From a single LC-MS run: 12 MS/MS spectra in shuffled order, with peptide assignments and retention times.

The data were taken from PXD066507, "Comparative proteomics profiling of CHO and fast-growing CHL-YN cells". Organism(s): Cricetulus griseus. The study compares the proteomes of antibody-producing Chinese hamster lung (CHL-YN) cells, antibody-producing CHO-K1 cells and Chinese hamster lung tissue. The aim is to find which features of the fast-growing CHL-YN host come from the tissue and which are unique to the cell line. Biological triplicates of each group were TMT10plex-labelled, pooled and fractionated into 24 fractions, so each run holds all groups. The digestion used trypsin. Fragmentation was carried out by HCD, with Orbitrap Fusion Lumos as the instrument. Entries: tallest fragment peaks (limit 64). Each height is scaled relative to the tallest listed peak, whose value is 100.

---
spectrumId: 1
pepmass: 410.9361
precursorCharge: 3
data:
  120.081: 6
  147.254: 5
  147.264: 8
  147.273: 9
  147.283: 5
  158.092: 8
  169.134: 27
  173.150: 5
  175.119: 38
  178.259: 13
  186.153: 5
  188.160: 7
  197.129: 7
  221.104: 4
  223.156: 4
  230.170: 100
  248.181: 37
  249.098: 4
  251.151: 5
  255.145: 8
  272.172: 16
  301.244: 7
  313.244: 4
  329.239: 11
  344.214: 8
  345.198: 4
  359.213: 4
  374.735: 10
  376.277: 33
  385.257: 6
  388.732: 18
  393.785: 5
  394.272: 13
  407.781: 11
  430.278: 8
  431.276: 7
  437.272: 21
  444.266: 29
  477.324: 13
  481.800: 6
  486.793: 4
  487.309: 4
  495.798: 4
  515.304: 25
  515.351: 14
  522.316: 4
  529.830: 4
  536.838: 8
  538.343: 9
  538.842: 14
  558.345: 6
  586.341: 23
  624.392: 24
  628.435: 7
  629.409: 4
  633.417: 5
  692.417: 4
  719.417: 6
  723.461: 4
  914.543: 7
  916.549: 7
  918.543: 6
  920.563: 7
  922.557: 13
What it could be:
* [+229.1629]-VDAAIRK[+229.1629] (prob. 95%)
Identified fragments: 230.17 tag ion, 301.24 a1+, 329.24 b1+, 376.28 y1+, 394.27 y5++, 444.27 b2+, 487.31 a3+, 515.30 b3+, 515.35 y2-NH3+, 558.35 a4+, 586.34 b4+, 628.44 y3-NH3+
tR = 37.0 min

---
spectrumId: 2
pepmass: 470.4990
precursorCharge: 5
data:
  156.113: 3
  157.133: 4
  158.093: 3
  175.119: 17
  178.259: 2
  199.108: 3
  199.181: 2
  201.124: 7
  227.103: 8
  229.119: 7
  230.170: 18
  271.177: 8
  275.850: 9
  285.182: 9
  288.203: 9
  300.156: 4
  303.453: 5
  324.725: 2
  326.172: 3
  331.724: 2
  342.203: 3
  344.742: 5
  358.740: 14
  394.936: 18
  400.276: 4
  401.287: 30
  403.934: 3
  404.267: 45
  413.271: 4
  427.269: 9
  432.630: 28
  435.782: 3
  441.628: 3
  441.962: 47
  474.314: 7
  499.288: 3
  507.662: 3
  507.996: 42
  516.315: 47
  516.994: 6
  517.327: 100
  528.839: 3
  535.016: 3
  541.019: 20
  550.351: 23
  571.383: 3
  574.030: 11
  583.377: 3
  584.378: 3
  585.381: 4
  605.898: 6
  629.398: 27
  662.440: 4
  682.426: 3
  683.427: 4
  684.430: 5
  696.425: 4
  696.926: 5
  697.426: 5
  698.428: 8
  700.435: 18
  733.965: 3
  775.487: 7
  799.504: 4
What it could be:
* [+229.1629]-K[+229.1629]EHK[+229.1629]LPEVALDLLR (prob. 99%)
Identified fragments: 158.09 y1-NH3+, 175.12 y1+, 199.11 int. PE-CO, 201.12 int. EV-CO, 227.10 int. PE, 229.12 int. EV, 230.17 tag ion, 271.18 y2-NH3+, 285.18 b3+++, 288.20 y2+, 300.16 int. EVA, 326.17 int. PEV, 342.20 int. LDL, 358.74 b2++, 401.29 y3+, 404.27 b4+++, 427.27 b3++, 441.96 b5+++, 474.31 b6+++, 499.29 y4-NH3+, 516.32 y4+, 517.33 b7+++, 550.35 b8+++, 574.03 b9+++, 605.90 b4++, 629.40 y5+, 662.44 b5++, 682.43 y6-H2O+, 700.44 y6+, 775.49 b7++, 799.50 y7+
tR = 59.5 min

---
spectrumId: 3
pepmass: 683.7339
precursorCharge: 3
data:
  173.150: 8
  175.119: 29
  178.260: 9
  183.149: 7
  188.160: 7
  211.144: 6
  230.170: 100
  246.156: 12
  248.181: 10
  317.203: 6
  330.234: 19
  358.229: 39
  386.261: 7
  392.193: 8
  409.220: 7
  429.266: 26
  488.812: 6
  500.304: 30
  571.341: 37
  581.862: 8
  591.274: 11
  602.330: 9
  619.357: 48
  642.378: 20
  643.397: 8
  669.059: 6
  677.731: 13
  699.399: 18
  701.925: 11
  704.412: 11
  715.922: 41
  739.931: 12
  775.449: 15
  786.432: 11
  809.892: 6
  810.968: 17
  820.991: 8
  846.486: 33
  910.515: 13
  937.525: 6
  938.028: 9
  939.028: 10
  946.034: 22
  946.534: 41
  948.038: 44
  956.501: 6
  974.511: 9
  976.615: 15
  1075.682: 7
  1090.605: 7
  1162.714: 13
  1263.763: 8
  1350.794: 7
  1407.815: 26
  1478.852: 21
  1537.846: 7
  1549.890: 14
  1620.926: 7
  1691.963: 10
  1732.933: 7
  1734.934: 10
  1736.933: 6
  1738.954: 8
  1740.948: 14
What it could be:
* [+229.1629]-QAAAAGSTSVK[+229.1629]PIFSR (prob. 99%)
Identified fragments: 175.12 y1+, 183.15 int. PI-CO, 211.14 int. PI, 230.17 tag ion, 330.23 a1+, 358.23 b1+, 392.19 y3-NH3+, 409.22 y3+, 429.27 b2+, 488.81 y6++, 500.30 b3+, 571.34 b4+, 581.86 y8++, 602.33 y5-NH3+, 619.36 y5+, 642.38 b5+, 677.73 prec-H2O+++, 699.40 b6+, 704.41 y11++, 715.92 b11++, 739.93 y12++, 775.45 y13++, 786.43 b7+, 810.97 y14++, 820.99 b13++, 846.49 y15++, 956.50 b9-H2O+, 974.51 b9+, 976.62 y6+, 1075.68 y7+, 1162.71 y8+, 1263.76 y9+, 1350.79 y10+, 1407.82 y11+, 1478.85 y12+, 1549.89 y13+, 1620.93 y14+, 1691.96 y15+
tR = 46.3 min

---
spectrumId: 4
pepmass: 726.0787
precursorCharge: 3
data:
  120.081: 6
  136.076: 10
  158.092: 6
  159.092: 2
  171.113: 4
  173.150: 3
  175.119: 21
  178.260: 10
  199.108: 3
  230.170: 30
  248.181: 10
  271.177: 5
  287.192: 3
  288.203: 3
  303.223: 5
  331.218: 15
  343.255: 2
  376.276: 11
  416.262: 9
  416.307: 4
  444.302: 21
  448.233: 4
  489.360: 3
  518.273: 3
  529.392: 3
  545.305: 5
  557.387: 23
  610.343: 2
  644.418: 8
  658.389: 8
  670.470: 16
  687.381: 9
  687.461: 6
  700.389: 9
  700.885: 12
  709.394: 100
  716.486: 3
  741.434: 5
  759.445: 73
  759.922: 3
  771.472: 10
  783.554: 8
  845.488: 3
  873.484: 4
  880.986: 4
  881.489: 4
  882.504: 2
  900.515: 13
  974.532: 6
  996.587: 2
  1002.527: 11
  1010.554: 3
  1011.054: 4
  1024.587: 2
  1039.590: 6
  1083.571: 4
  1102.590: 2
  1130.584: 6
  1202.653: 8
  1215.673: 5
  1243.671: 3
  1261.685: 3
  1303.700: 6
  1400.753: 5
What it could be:
* [+229.1629]-TLLSDPTYRELIEQLR (prob. 99%)
Identified fragments: 136.08 Imm-Y, 158.09 y1-NH3+, 171.11 int. PT-CO, 175.12 y1+, 199.11 int. PT, 230.17 tag ion, 271.18 y2-NH3+, 288.20 y2+, 303.22 a1+, 331.22 b1+, 416.26 y3+, 416.31 a2+, 444.30 b2+, 518.27 int. PTYR, 529.39 a3+, 545.31 y4+, 557.39 b3+, 610.34 y9++, 644.42 b4+, 658.39 y5+, 700.39 y11-H2O++, 700.89 y11-NH3++, 709.39 y11++, 741.43 b5-H2O+, 759.45 b5+, 759.92 b11++, 771.47 y6+, 880.99 b13++, 881.49 b13++ 13C, 882.50 y7-H2O+, 900.52 y7+, 1039.59 y8-NH3+, 1102.59 b8-H2O+, 1202.65 y9-NH3+, 1303.70 y10-NH3+, 1400.75 y11-NH3+
tR = 70.0 min

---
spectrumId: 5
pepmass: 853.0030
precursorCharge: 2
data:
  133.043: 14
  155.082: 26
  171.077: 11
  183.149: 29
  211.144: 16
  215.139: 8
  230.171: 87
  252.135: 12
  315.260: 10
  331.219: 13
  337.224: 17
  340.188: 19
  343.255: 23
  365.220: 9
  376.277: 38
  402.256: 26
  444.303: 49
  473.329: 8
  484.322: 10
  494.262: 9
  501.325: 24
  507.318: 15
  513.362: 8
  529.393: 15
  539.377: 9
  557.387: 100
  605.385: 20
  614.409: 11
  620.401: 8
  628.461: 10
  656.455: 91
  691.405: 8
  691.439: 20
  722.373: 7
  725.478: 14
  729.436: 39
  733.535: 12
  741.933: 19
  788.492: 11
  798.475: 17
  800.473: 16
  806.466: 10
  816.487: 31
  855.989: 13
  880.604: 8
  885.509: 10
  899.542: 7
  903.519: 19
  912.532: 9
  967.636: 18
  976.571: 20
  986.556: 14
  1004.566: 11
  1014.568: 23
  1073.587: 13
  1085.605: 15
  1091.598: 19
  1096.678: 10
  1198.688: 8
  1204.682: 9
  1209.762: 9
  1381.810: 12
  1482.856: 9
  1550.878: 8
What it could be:
* [+229.1629]-TAVLDAVDALMK[+229.1629] (prob. 99%)
Identified fragments: 230.17 tag ion, 331.22 b1+, 376.28 y1+, 402.26 b2+, 473.33 a3+, 501.33 b3+, 507.32 y2+, 614.41 b4+, 620.40 y3+, 691.44 y4+, 729.44 b5+, 800.47 b6+, 806.47 y5+, 899.54 b7+, 976.57 y7+, 1014.57 b8+, 1073.59 y8-H2O+, 1085.61 b9+, 1091.60 y8+, 1198.69 b10+, 1204.68 y9+
Likely also present: [+229.1629]-LTLVC[+57.0215]STSPGPLELDLTGDLESFK[+229.1629]K[+229.1629], 4+, precursor 852.73. Ions: 444.30 b2+, 557.39 b3+, 656.46 b4+, 733.54 y2+, 816.49 b5+, 880.60 y3+, 903.52 b6+, 967.64 y4+, 1004.57 b7+, 1096.68 y5+, 1209.76 y6+, 1381.81 y8+, 1482.86 y9+
tR = 77.2 min

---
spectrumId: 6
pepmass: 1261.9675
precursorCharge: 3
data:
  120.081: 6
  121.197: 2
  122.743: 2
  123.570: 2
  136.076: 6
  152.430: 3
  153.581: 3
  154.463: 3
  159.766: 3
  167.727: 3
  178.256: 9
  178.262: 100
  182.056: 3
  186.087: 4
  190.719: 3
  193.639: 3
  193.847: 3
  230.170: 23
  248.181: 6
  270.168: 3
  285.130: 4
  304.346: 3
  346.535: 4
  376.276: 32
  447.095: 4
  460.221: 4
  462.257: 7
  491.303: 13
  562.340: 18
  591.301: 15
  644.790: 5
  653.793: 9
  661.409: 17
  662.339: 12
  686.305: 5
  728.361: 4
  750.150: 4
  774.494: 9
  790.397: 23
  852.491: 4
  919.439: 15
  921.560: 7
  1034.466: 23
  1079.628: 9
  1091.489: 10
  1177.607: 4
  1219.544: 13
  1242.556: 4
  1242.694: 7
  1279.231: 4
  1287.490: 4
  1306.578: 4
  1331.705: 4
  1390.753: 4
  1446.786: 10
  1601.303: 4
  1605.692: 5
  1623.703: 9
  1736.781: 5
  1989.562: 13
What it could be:
* [+229.1629]-MTEAQEDGQSTSELIGQFGVGFYSAFLVADK[+229.1629] (prob. 99%)
Identified fragments: 120.08 Imm-F, 136.08 Imm-Y, 186.09 int. GQ, 230.17 tag ion, 376.28 y1+, 462.26 b2+, 491.30 y2+, 562.34 y3+, 591.30 b3+, 661.41 y4+, 662.34 b4+, 774.49 y5+, 790.40 b5+, 919.44 b6+, 921.56 y6+, 1034.47 b7+, 1079.63 y8+, 1091.49 b8+, 1219.54 b9+, 1242.69 y9+, 1306.58 b10+, 1446.79 y11+, 1605.69 b13-H2O+, 1623.70 b13+, 1736.78 b14+
tR = 83.2 min

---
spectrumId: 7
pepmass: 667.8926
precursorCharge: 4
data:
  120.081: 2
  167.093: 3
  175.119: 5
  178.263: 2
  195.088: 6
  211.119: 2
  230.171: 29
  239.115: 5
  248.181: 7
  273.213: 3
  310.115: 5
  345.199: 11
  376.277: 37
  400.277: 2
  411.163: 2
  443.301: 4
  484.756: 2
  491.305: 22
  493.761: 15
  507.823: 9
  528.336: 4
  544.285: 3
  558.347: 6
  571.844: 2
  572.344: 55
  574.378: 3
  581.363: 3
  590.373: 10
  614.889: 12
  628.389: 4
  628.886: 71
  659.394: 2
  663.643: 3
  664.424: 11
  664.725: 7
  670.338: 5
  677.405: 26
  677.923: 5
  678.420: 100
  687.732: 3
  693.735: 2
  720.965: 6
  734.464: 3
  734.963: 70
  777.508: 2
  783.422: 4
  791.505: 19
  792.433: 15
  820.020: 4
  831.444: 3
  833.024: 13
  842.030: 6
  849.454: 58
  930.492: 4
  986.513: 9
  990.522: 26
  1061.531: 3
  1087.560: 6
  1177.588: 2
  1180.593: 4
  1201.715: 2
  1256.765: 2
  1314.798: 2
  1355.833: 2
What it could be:
* [+229.1629]-GLQK[+229.1629]EEIVLLTHGDSVDK[+229.1629] (prob. 99%)
Identified fragments: 167.09 int. HG-CO, 195.09 int. HG, 211.12 int. TH-CO, 230.17 tag ion, 239.12 int. TH, 310.12 int. HGD, 376.28 y1+, 400.28 b2+, 411.16 int. THGD, 443.30 b4++, 484.76 y7-H2O++, 491.31 y2+, 493.76 y7++, 507.82 b5++, 528.34 b3+, 544.29 y8++, 572.34 b6++, 590.37 y3+, 628.89 b7++, 659.39 y4-H2O+, 663.64 prec-NH3++++, 664.73 b14+++, 677.41 y4+, 678.42 b8++, 693.74 b15+++, 734.96 b9++, 791.51 b10++, 792.43 y5+, 831.44 y6-H2O+, 833.02 b11-H2O++, 842.03 b11++, 849.45 y6+, 986.51 y7+, 1087.56 y8+, 1256.77 b7+, 1355.83 b8+
tR = 59.2 min

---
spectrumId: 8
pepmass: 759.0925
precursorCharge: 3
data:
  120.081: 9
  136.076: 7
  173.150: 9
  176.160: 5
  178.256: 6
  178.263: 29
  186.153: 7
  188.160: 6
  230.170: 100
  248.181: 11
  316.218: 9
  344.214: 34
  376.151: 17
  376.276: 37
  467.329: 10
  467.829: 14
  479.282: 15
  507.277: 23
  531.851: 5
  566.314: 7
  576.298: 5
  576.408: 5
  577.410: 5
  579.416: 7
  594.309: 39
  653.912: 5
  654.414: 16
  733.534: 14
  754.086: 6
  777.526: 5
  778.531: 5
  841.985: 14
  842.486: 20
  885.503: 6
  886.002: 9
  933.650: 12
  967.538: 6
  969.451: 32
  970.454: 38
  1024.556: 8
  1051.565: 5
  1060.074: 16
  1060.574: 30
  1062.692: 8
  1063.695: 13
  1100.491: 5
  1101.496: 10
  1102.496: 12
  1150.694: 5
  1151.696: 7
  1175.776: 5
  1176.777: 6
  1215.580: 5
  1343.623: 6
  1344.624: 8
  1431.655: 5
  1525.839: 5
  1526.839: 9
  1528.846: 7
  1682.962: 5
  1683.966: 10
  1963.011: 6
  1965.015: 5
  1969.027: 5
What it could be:
* [+229.1629]-NYSPYDMLESIK[+229.1629]K[+229.1629] (prob. 99%)
Identified fragments: 136.08 Imm-Y, 230.17 tag ion, 316.22 a1+, 344.21 b1+, 376.15 int. PYD, 376.28 y1+, 467.33 y4++, 479.28 a2+, 507.28 b2+, 531.85 y5++, 566.31 a3+, 576.30 b3-H2O+, 594.31 b3+, 653.91 y7++, 733.53 y2+, 933.65 y4+, 969.45 b6+, 970.45 b6+ 13C, 1062.69 y5+, 1100.49 b7+, 1175.78 y6+, 1176.78 y6+ 13C
tR = 67.5 min

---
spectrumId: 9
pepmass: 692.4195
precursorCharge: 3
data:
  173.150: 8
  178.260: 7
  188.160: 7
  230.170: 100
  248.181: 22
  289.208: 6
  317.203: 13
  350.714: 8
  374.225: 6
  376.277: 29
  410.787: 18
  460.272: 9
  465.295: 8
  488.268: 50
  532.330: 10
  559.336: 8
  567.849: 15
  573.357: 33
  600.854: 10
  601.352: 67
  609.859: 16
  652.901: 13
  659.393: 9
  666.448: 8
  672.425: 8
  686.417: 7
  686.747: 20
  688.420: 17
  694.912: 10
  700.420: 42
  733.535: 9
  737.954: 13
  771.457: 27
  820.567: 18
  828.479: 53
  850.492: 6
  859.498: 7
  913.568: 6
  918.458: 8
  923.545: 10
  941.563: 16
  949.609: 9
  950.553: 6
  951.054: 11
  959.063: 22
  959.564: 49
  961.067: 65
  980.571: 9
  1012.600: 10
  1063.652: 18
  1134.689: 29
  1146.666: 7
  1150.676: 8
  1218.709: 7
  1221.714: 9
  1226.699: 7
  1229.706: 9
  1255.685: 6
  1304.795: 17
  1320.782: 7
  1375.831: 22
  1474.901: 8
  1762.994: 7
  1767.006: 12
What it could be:
* [+229.1629]-SGNIVAGIANESK[+229.1629]K[+229.1629] (prob. 99%)
Identified fragments: 230.17 tag ion, 289.21 a1+, 317.20 b1+, 374.23 b2+, 376.28 y1+, 410.79 y3++, 460.27 a3+, 488.27 b3+, 532.33 y5++, 559.34 y6-NH3++, 567.85 y6++, 573.36 a4+, 601.35 b4+, 652.90 y8++, 672.43 a5+, 686.42 prec-H2O+++, 686.75 prec-NH3+++, 688.42 y9++, 700.42 b5+, 733.54 y2+, 737.95 y10++, 771.46 b6+, 820.57 y3+, 828.48 b7+, 850.49 b13++, 913.57 a8+, 923.55 b8-H2O+, 941.56 b8+, 949.61 y4+, 1012.60 b9+, 1063.65 y5+, 1134.69 y6+, 1255.69 b11+, 1304.80 y8+, 1375.83 y9+, 1474.90 y10+
tR = 51.7 min

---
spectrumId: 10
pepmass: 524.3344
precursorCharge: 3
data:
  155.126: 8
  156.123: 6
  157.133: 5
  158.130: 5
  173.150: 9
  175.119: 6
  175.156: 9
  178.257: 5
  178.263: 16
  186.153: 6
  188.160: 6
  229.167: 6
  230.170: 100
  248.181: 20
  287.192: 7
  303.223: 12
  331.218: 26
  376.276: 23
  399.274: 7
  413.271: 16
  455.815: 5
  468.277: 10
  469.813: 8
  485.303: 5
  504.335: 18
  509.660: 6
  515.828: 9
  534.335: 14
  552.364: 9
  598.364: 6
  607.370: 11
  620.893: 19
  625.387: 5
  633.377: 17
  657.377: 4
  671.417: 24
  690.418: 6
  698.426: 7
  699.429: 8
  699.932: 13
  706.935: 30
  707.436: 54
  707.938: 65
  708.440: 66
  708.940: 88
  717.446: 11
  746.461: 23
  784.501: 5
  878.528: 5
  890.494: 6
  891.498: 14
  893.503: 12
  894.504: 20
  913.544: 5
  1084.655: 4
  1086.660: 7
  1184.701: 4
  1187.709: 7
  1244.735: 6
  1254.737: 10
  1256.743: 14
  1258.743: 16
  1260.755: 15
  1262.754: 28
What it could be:
* [+229.1629]-THK[+229.1629]LEQK[+229.1629] (prob. 99%)
Identified fragments: 230.17 tag ion, 303.22 a1+, 331.22 b1+, 376.28 y1+, 413.27 b3++, 468.28 b2+, 469.81 b4++, 504.34 y2+, 534.34 b5++, 552.36 y5++, 598.36 b6++, 620.89 y6++, 633.38 y3+, 746.46 y4+
tR = 26.8 min

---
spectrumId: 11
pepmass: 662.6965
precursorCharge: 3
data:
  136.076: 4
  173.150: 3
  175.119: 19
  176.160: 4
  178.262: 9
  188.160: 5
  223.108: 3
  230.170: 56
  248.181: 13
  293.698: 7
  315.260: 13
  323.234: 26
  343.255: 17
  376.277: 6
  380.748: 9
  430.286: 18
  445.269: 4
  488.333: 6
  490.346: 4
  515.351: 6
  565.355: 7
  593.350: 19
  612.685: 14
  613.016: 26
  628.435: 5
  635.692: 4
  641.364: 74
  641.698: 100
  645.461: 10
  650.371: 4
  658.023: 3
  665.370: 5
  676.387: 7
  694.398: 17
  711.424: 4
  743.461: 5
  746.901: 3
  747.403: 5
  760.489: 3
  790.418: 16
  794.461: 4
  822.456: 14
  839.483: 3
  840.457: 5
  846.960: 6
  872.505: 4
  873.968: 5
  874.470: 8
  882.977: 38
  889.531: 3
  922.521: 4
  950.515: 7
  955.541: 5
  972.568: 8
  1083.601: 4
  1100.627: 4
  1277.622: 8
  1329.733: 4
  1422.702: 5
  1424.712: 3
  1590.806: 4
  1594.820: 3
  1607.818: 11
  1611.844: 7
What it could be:
* [+229.1629]-LSYTQQM[+15.9949]EDLK[+229.1629]R (prob. 99%)
Identified fragments: 136.08 Imm-Y, 175.12 y1+, 230.17 tag ion, 315.26 a1+, 323.23 y3++, 343.26 b1+, 380.75 y4++, 430.29 b2+, 445.27 y5++, 515.35 y2-NH3+, 565.36 a3+, 593.35 b3+, 628.44 y3-NH3+, 641.36 prec-CH4SO+++, 641.70 prec-CH4SO+++ 13C, 645.46 y3+, 676.39 b4-H2O+, 694.40 b4+, 743.46 y4-NH3+, 760.49 y4+, 794.46 a5+, 822.46 b5+, 872.51 y5-NH3+, 889.53 y5+, 922.52 a6+, 950.52 b6+, 972.57 y6-CH4SO+, 1100.63 y7-CH4SO+, 1277.62 b9-CH4SO+, 1329.73 y9-CH4SO+
tR = 43.4 min

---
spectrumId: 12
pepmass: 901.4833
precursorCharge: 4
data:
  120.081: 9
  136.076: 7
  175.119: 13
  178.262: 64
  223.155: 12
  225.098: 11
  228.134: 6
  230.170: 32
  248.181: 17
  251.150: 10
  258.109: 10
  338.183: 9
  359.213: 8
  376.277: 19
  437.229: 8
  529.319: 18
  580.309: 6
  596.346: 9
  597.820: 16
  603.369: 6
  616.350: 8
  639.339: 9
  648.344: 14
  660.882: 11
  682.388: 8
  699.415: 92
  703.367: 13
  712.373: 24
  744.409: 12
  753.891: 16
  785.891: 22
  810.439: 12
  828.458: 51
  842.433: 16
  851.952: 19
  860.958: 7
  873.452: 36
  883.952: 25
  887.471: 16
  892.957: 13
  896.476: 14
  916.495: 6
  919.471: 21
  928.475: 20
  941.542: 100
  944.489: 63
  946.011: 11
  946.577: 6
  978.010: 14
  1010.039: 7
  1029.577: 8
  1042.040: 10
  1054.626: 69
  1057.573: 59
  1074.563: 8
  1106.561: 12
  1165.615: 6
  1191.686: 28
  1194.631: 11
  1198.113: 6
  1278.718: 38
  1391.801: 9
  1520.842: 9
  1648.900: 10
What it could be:
* [+229.1629]-EGISQEALHTQM[+15.9949]LTAVQEISHLIEPLATAAR (prob. 99%)
Identified fragments: 175.12 y1+, 223.16 int. LH-CO, 225.10 int. SH, 228.13 int. VQ, 230.17 tag ion, 251.15 int. LH, 258.11 int. QE, 338.18 int. ISH, 359.21 b1+, 529.32 b3+, 596.35 y11++, 597.82 b9++, 616.35 b4+, 639.34 b10-H2O++, 648.34 b10++, 682.39 y7-NH3+, 699.42 y7+, 703.37 b11-H2O++, 712.37 b11++, 744.41 b5+, 785.89 b12++, 828.46 y8+, 842.43 b13++, 873.45 b6+, 883.95 b14-H2O++, 892.96 b14++, 916.50 a7+, 919.47 b15-H2O++, 928.48 b15++, 941.54 y9+, 944.49 b7+, 978.01 b16++, 1029.58 a8+, 1042.04 b17++, 1054.63 y10+, 1057.57 b8+, 1106.56 b18++, 1191.69 y11+, 1194.63 b9+, 1198.11 b20-NH3++, 1278.72 y12+, 1391.80 y13+, 1520.84 y14+, 1648.90 y15+
tR = 78.5 min